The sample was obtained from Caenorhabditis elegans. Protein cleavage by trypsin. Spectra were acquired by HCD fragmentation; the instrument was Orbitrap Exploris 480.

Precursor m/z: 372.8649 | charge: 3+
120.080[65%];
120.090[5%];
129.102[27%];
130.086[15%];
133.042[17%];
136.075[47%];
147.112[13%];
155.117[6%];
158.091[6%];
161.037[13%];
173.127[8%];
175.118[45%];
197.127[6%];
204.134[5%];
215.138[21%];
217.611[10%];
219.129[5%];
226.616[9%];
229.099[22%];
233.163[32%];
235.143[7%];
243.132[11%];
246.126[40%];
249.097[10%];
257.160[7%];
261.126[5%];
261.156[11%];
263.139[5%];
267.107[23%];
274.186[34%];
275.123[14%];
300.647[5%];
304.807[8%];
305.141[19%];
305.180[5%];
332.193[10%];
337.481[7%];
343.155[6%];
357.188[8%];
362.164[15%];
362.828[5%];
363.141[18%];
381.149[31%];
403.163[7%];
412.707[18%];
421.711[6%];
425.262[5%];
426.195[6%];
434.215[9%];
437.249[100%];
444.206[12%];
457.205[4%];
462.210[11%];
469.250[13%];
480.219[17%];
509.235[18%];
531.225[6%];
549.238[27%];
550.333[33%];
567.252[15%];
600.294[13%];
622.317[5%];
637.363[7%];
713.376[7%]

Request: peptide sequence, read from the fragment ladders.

The precursor, m/z 372.8649 with charge state 3+, has neutral mass 1115.573 Da.

Reading from the C-terminal end, the y series starts at water plus a proton (19.018):
y1 175.118: +156.100 = R
y2 274.186: +99.068 = V
y3 437.249: +163.063 = Y
y4 550.333: +113.084 = L/I
y5 637.363: +87.030 = S
Going from the last y ion to the whole peptide (MH+): 479.22 = residues left unassigned

b series, N-terminal residue first, counted from a proton (1.007):
b2 267.107: +266.100 = possibly E + H
b3 381.149: +114.042 = N
b4 480.219: +99.070 = V
b5 567.252: +87.033 = S

Result: [gap 266.100]NVSLYVR, incomplete where a mass is shown. L stands for leucine or isoleucine, which have the same mass.

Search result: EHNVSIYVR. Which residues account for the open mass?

Gap 266.100 -> EH (266.102)
Its calculated mass is 1115.572 Da, and the precursor gives 1115.573.

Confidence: 99%
Fragment annotation:
imm(Y): 136.075
y1-NH3: 158.091
y1: 175.118
y3²⁺: 219.129
YV-CO internal: 235.143
b2-H2O: 249.097
y2-NH3: 257.160
YV internal: 263.139
b2: 267.107
y2: 274.186
b5-H2O²⁺: 275.123
b3-H2O: 363.141
b3: 381.149
y3: 437.249
b4-H2O: 462.210
b4: 480.219
b5-H2O: 549.238
y4: 550.333
b5: 567.252
y5: 637.363